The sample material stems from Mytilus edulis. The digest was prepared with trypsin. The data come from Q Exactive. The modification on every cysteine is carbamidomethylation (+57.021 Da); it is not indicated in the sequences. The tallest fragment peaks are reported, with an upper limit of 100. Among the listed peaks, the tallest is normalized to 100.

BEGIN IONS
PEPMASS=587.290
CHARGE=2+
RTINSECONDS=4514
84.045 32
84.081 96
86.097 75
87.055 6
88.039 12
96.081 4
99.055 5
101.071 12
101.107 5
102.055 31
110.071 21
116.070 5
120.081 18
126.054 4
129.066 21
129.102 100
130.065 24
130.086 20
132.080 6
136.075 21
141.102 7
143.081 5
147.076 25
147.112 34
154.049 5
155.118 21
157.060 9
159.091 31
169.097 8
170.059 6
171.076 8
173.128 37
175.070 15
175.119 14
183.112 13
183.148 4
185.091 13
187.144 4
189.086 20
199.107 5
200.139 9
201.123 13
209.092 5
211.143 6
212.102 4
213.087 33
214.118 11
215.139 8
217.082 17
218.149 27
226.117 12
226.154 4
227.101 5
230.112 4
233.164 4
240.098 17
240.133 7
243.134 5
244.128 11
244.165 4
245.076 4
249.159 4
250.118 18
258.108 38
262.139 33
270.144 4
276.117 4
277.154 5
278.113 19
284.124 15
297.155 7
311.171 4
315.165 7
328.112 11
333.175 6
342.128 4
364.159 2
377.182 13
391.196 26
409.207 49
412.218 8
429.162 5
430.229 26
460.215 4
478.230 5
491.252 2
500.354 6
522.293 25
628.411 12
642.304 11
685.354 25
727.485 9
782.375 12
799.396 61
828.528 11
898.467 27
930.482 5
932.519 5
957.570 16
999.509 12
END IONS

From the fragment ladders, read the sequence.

Precursor m/z 587.290, charge 2+, neutral mass 1172.565 Da.

In the y series, reading runs from the C-terminus and begins at water plus a proton (19.018):
y1 147.112: +128.094 = K
y2 262.139: +115.027 = D
y3 409.207: +147.068 = F
y4 522.293: +113.086 = L/I
y5 685.354: +163.061 = Y
y6 799.396: +114.042 = N
y7 898.467: +99.071 = V
y8 999.509: +101.042 = T
Going from the last y ion to the whole peptide (MH+): 174.06 = a gap consistent with S + S

Series: b; read from: N-terminus; start: a proton (1.007):
b2 175.070: +174.063 = a gap consistent with S + S
b3 276.117: +101.047 = T

Sequence with mass gaps: [gap 174.063]TVNYLFDK. L = Leu or Ile.

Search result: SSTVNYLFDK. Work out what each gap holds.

174.063: SS, 174.064 by calculation
The peptide's calculated mass is 1172.571 Da.

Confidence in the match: very high, 99%
What each peak is: imm. K-17 (84.08) | imm. L/I (86.10) | imm. N (87.06) | imm. D (88.04) | imm. K (101.11) | imm. F (120.08) | y1-18 (129.10) | y1-17 (130.09) | imm. Y (136.08) | a2 (147.08) | y1 (147.11) | b2-18 (157.06) | b2 (175.07) | y2-18 (244.13) | b3-18 (258.11) | y2 (262.14) | b3 (276.12) | int TVN-18 (297.16) | int TVN (315.17) | int VNY (377.18) | y3-18 (391.20) | y3 (409.21) | int TVNY (478.23) | y8-18^2 (491.25) | y4 (522.29) | y5 (685.35) | y6-17 (782.38) | y6 (799.40) | y7 (898.47) | y8 (999.51)